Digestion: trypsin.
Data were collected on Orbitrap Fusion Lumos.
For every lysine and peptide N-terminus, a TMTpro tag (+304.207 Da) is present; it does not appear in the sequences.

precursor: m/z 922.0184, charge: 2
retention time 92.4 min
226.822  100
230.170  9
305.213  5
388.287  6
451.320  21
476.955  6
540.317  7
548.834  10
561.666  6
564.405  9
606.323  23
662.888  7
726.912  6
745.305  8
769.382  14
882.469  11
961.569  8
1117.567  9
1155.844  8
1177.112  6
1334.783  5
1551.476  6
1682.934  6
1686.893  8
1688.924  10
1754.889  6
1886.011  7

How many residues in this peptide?
Its length is 9 residues.

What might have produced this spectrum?
WDYIFSYIK
Confidence in the match: 99%
Other candidates: none

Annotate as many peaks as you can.
y1+: 451.320
y2+: 564.405
y5+: 961.569
b2+: 606.323
b3+: 769.382
b4+: 882.469
whole tag: 305.213

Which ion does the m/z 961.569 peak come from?
m/z: 961.569 | Ion: y5+ | Description: the last 5 residues (FSYIK), charge 1+